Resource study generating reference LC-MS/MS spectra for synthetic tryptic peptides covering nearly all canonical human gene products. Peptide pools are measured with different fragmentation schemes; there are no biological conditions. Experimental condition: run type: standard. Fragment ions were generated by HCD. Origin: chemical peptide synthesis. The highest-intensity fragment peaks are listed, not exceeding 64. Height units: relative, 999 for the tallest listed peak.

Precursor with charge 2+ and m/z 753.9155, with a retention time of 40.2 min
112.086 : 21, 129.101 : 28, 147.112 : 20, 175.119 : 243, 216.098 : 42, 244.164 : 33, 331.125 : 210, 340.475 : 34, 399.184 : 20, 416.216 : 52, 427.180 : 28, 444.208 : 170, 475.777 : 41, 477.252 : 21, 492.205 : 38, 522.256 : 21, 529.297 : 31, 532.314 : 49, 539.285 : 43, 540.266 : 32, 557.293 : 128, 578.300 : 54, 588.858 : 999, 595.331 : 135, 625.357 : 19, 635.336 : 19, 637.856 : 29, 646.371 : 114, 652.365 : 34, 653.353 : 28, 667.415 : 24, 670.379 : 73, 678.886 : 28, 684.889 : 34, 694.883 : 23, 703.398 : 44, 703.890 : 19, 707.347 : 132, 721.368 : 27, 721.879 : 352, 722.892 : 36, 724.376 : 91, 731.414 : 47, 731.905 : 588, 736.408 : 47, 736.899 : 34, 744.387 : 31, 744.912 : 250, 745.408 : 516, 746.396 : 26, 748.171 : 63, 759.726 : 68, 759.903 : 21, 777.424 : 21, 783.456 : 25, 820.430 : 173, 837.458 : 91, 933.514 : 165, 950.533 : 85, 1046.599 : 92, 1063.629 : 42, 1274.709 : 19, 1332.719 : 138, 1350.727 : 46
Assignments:
m/z 175.119: y1
m/z 595.331: y4
m/z 724.376: y5
m/z 837.458: y6
m/z 950.533: y7
m/z 475.777: y7^2+
m/z 1063.629: y8
m/z 532.314: y8^2+
m/z 588.858: y9^2+
m/z 646.371: y10^2+
m/z 703.398: y11^2+
m/z 216.098: b2
m/z 331.125: b3
m/z 444.208: b4
m/z 557.293: b5
m/z 670.379: b6
m/z 783.456: b7
m/z 1332.719: b11
m/z 477.252: y3-NH3
m/z 578.300: y4-NH3
m/z 707.347: y5-NH3
m/z 820.430: y6-NH3
m/z 933.514: y7-NH3
m/z 1046.599: y8-NH3
m/z 1274.709: y10-NH3
m/z 637.856: y10-NH3^2+
m/z 694.883: y11-NH3^2+
m/z 427.180: b4-NH3
m/z 539.285: b5-H2O
m/z 540.266: b5-NH3
m/z 652.365: b6-H2O
m/z 653.353: b6-NH3
m/z 416.216: a4
m/z 529.297: a5
m/z 744.912: precursor-H2O^2+
m/z 745.408: precursor-NH3^2+
m/z 112.086: immonium R-NH3
Peptide: TNDLLLLETYRR (confidence 0.99)
Modifications: none
Precursor mass error: -2.5 ppm
Backbone bonds with an ion: 9 of 11
Observed mass: 1505.816 Da